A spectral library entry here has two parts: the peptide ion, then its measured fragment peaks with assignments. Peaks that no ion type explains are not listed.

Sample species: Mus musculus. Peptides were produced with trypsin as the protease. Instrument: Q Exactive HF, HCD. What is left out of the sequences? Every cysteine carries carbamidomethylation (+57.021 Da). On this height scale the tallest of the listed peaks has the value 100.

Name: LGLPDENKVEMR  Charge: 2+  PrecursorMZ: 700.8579
143.12 10 a2
158.09 7 y1-NH3
171.11 22 b2
175.12 45 y1
268.16 6 internal GLP
306.16 27 y2
342.13 14 internal PDE
435.20 11 y3
510.74 9 y8²⁺
534.27 14 y4
550.76 7 y9-NH3²⁺
559.27 100 y9²⁺
662.36 7 y5
691.85 7 p-H2O²⁺
776.40 15 y6
905.45 19 y7
1020.48 20 y8
1117.53 82 y9
Posterior probability: 99%

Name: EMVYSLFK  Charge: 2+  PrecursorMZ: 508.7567
120.08 83 Imm-F
129.10 100 y1-H2O
130.09 43 y1-NH3
136.08 64 Imm-Y
147.11 82 y1
233.09 22 a2
261.09 5 b2
276.17 5 y2-H2O
294.18 33 y2
332.16 7 a3
407.26 6 y3
494.29 24 y4
657.36 29 y5
756.42 15 y6
Posterior probability: 99%

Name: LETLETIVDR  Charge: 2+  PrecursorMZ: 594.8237
158.09 7 y1-NH3
175.12 60 y1
215.14 100 a2
225.12 13 b2-H2O
243.13 65 b2
290.14 9 y2
326.17 29 b3-H2O
344.18 26 b3
372.18 8 y3-NH3
389.21 12 y3
502.29 13 y4
603.34 44 y5
714.38 13 y6-H2O
732.39 63 y6
845.47 25 y7
946.52 61 y8
1057.55 7 y9-H2O
1075.55 11 y9
Posterior probability: 99%

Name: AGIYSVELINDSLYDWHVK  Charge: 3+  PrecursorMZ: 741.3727
129.10 22 y1-H2O
130.09 14 y1-NH3
136.08 100 Imm-Y
147.11 20 y1
242.15 45 b3
383.24 36 y3
569.32 39 y4
684.34 31 y5
686.35 15 y11-H2O²⁺
847.41 41 y6
960.49 17 y7
1047.52 28 y8
1162.56 19 y9
1276.59 49 y10
1389.67 24 y11
Posterior probability: 99%